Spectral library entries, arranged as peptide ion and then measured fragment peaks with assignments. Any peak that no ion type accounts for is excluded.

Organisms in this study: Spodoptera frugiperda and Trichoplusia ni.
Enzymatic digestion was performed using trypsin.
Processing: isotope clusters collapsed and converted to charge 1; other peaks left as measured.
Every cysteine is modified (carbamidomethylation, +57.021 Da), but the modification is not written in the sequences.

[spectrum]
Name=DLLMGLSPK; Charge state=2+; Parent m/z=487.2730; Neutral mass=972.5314
147.113  0.11 (y1)
201.124  1.00 (a2)
229.119  0.33 (b2)
244.166  0.25 (y2)
331.198  0.16 (y3)
342.204  0.04 (b3)
501.306  0.31 (y5)
632.343  0.58 (y6)
745.430  0.49 (y7)
Assignment confidence: 0.98